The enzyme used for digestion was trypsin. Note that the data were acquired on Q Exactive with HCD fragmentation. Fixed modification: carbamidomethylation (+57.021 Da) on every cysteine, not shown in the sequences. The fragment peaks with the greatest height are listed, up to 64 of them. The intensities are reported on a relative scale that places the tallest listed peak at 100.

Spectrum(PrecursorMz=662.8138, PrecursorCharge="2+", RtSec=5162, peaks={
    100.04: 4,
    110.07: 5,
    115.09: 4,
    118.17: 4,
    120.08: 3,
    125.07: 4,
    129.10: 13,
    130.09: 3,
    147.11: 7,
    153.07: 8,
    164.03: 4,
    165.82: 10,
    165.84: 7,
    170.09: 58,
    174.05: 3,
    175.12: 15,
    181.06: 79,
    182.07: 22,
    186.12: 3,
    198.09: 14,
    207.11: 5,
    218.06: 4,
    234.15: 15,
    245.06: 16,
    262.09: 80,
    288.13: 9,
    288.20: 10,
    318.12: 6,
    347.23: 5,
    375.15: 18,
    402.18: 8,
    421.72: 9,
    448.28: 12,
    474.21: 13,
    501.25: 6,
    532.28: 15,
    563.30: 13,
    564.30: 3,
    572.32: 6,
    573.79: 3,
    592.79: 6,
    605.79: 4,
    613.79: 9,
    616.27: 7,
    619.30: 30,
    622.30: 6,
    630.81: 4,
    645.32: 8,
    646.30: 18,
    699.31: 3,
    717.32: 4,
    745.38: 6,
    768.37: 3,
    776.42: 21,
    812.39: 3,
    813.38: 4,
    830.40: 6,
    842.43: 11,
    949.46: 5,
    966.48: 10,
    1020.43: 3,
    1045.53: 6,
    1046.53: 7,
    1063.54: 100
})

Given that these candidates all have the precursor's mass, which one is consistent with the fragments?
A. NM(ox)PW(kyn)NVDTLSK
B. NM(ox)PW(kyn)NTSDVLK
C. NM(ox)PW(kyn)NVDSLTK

Result: A, NM(ox)PW(kyn)NVDTLSK. b and y ions matched: 11 for A, 7 for B and 9 for C.

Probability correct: 90%
Fragment assignments:
147.11 → y1
234.15 → y2
347.23 → y3
448.28 → y4
563.30 → y5
776.42 → y7
966.48 → y8
1063.54 → y9
532.28 → y9^2
605.79 → y10^2
262.09 → b2
129.10 → y1-H2O
130.09 → y1-NH3
949.46 → y8-NH3
1045.53 → y9-H2O
1046.53 → y9-NH3
573.79 → y10-CH4SO^2
198.09 → b2-CH4SO
245.06 → b2-NH3
630.81 → parent-CH4SO^2
402.18 → internal PW(kyn)N
501.25 → internal PW(kyn)NV
616.27 → internal PW(kyn)NVD
717.32 → internal PW(kyn)NVDT